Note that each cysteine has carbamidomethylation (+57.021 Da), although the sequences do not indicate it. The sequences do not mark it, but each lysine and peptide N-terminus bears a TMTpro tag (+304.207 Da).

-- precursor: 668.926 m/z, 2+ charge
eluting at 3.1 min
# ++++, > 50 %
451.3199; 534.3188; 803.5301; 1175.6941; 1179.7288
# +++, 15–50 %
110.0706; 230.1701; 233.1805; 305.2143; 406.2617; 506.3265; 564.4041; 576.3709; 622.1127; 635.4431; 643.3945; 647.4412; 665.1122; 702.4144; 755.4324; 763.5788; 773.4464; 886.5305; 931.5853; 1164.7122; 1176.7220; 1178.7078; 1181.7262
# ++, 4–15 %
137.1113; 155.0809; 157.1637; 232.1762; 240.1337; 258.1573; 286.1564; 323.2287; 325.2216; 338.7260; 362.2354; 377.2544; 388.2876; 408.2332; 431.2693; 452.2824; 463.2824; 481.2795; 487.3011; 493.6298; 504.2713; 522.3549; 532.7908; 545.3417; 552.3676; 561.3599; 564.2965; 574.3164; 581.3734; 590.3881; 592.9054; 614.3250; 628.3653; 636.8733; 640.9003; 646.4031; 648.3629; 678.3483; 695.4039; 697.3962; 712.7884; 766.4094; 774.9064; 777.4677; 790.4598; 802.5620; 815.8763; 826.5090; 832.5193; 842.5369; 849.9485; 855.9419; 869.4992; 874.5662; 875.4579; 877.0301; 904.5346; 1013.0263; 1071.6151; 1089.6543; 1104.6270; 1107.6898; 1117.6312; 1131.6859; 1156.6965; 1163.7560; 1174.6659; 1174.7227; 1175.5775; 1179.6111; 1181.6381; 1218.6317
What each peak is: APA internal = 240.1337; whole tag = 305.2143; b1 = 406.2617; y1 = 451.3199; b2 = 463.2824; a3 = 506.3265; b3 = 534.3188; y2 = 564.4041; y3 = 635.4431; b5 = 702.4144; b6-H2O = 755.4324; b6 = 773.4464; y5 = 803.5301; y6 = 874.5662; b7 = 886.5305; y7 = 931.5853
Top hit: TGAPAAIK
Assignment confidence: 0.98
Could also be: none
Modifications: only the fixed ones; Molecular formula: C48[13C]14H107N11[15N]4O16; Calculated monoisotopic mass: 1335.8371 Da; Explained intensity: 37%; Bonds covered: 6 of 7; From protein: Macrophage-capping protein (CAPG, P40121); Location: 130-137; Order not fixed by the main ion series: P4-A5

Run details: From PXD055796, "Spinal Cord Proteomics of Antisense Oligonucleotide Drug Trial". This sample is of Homo sapiens origin. Sample conditions: run type: fraction series; material: spinal cord tissue; extract: high-pH reversed-phase peptide fraction; fraction: 05. Proteolysis: trypsin. The measurements used Orbitrap Astral as the mass spectrometer and HCD for fragmentation.